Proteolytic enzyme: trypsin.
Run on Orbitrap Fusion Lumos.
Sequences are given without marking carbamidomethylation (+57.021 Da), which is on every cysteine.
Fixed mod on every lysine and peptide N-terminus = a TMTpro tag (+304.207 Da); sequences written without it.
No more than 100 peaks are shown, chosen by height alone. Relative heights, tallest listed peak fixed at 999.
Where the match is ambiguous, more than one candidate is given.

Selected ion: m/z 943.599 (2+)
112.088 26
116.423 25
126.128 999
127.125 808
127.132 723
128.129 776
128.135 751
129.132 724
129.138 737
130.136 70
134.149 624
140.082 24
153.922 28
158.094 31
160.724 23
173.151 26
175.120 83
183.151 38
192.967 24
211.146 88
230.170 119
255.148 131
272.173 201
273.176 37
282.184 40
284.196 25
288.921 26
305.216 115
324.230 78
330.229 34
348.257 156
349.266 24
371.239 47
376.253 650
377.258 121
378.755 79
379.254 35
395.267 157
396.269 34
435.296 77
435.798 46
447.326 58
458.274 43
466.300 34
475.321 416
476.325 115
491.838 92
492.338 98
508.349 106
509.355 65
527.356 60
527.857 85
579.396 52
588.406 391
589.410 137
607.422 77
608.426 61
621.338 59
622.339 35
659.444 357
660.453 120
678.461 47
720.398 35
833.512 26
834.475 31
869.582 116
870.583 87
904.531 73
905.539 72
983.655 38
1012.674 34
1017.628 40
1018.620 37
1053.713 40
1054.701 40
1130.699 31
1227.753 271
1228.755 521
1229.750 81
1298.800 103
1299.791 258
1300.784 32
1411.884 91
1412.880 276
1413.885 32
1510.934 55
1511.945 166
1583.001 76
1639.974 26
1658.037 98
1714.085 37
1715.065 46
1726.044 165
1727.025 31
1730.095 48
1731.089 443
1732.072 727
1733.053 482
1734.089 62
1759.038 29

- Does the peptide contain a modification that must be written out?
  None to report.

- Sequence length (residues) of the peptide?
  Peptide length = 15 residues.

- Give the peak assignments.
  y1+ +R (175.120); y2+ +P (272.173); y3+ +V (371.239); y4+ +S (458.274); y5+ +Y (621.338); y8+ +ALV (904.531); y10+ +LI (1130.699); y11+ +P (1227.753); y12+ +A (1298.800); y13+ +L (1411.884); y14+ +V (1510.934); b1+ +A (376.253); b2+ +V (475.321); b3+ +L (588.406); b4+ +A (659.444); b6+ +PL (869.582); b8+ +IA (1053.713); y1-NH3+ (158.094); y2-NH3+ (255.148); a1+ (348.257); a2+ (447.326); int. LAP (282.184); int. VLA (284.196); int. PLI (324.230); int. LAPL (395.267); int. PLIAL (508.349); int. PLIALV (607.422); imm. R-NH3 (112.088); cleaved tag (305.216); reporter ion (126.128); reporter ion (127.125); reporter ion (127.132); reporter ion (128.129); reporter ion (128.135); reporter ion (129.132); reporter ion (129.138); reporter ion (130.136); reporter ion (134.149); y2+ isotope (273.176); b1+ isotope (377.258); int. LAPL isotope (396.269); b2+ isotope (476.325); int. PLIAL isotope (509.355); b3+ isotope (589.410); int. PLIALV isotope (608.426); y5+ isotope (622.339); b4+ isotope (660.453); b6+ isotope (870.583); y8+ isotope (905.539)

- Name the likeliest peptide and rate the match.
  AVLAPLIALVYSVPR, confident, 99%

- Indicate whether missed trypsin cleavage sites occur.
  No missed sites.

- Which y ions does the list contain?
  y1, y2, y3, y4, y5, y8, y10, y11, y12, y13 and y14.

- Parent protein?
  Thioredoxin-related transmembrane protein 2 (Tmx2, Q9D710), residues 2 to 16.